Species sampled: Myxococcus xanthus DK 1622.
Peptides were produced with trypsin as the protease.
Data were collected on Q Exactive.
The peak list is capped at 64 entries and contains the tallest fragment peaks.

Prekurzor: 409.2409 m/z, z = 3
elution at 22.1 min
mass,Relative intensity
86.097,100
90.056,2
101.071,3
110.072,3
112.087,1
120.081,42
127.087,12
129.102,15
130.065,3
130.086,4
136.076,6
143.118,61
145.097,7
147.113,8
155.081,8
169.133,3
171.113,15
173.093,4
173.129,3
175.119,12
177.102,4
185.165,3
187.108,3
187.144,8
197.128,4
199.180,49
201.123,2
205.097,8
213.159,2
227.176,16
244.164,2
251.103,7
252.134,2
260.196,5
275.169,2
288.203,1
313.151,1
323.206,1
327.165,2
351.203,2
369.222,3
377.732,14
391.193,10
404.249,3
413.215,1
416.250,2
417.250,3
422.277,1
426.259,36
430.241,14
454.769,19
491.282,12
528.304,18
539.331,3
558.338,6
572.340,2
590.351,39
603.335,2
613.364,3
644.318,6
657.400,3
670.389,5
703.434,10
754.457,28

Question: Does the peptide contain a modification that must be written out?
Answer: No, none to report.

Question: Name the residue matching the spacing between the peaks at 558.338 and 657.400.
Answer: The gap amounts to 99.062; the matching residue is valine (V) at residue mass 99.068.

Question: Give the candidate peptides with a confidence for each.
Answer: AVFGPPVKPASR
Estimated confidence: almost certain, 99%
Other contenders: none

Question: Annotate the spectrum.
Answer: 175.12 [y1+ +R] | 430.24 [y4+ +PAS] | 558.34 [y5+ +K] | 657.40 [y6+ +V] | 754.46 [y7+ +P] | 377.73 [y7++] | 426.26 [y8++ +P] | 454.77 [y9++ +G] | 528.30 [y10++ +F] | 171.11 [b2+ +AV] | 413.22 [y4-NH3+] | 369.22 [y7-NH3++] | 417.25 [y8-H2O++] | 143.12 [a2+] | 127.09 [int GP-CO] | 155.08 [int GP] | 169.13 [int PV-CO] | 177.10 [int FG-CO] | 197.13 [int PV] | 205.10 [int FG] | 252.13 [int GPP] | 351.20 [int GPPV] | 422.28 [int PPVK] | 112.09 [Imm-R-NH3] | 120.08 [Imm-F]

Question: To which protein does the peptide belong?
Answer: Glycerol-3-phosphate acyltransferase (MXAN_3288, Q1D786), residues 244 to 255.